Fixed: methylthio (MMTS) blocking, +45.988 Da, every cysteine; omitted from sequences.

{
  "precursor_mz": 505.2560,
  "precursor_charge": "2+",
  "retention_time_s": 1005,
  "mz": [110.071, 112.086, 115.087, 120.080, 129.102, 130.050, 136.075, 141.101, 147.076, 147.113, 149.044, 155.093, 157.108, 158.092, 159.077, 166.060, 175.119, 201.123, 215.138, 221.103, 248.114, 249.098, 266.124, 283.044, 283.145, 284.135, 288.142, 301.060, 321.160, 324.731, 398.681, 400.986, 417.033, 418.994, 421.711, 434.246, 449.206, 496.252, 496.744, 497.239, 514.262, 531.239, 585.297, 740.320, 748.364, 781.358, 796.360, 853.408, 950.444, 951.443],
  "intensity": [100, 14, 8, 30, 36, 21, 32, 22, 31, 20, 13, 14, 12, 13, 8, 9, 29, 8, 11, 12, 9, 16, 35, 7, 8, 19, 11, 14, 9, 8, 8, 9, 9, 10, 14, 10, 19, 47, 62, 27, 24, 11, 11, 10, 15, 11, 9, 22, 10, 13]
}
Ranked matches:
  RIEDAYSR [0.99]
PTMs: none
Chemical formula: C42H68N14O15
Precursor mass error: -1.4 ppm
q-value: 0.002
Residues the ladder does not order: E3-D4
Identified fragments: 175.12 y1 +R; 496.25 y4 +AYS; 740.32 y6 +ED; 853.41 y7 +I; 514.26 b4; 585.30 b5 +A; 748.36 b6 +Y; 157.11 y1-H2O; 158.09 y1-NH3; 497.24 b4-NH3; 496.74 precursor-NH3++; 112.09 imm. R-NH3; 136.08 imm. Y

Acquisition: For digestion, trypsin was used. Peptides were fragmented with HCD and the spectra were recorded on Orbitrap Exploris 480.